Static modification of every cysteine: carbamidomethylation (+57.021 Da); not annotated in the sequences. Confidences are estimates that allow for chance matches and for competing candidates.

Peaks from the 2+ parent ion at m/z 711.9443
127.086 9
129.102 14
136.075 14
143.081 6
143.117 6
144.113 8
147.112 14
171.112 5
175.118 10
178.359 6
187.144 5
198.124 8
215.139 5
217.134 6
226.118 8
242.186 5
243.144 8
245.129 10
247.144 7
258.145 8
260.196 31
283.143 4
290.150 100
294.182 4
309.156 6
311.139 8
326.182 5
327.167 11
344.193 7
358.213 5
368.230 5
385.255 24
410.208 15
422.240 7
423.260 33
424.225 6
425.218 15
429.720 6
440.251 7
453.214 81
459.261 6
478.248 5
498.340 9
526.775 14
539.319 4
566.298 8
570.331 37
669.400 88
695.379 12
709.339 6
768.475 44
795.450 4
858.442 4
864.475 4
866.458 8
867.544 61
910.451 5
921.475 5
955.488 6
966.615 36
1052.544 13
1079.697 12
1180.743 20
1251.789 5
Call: (+43.01)-KATLVVGNVLPLR
Chance of being right: 0.70
Competing matches: K(+43.01)ATLVVGNVLPLR, 0.15
Matched peaks (top candidate):
867.544: y8
768.475: y7
966.615: y9
385.255: y3
1180.743: y11
1079.697: y10
327.167: b3-NH3
175.118: y1
498.340: y4
144.113: a1
243.144: b2
226.118: b2-NH3
344.193: b3
440.251: b4-NH3
1251.789: y12
368.230: y3-NH3
326.182: b3-H2O
539.319: b5-NH3

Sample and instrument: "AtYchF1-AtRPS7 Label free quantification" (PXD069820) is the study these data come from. Origin (species): Arabidopsis thaliana. Label-free proteomics of Arabidopsis seedlings overexpressing AtYchF1 or AtRPS7 in their respective knockdown mutant backgrounds. Lines expressing interaction-deficient mutant forms are included to assess the functional significance of the YchF1–RPS7 interaction, with Columbia wild type as a control. The sample: material: whole seedlings; time: 11 days old. Cleaved with trypsin. Instrument: Orbitrap Fusion Lumos; fragmentation: HCD.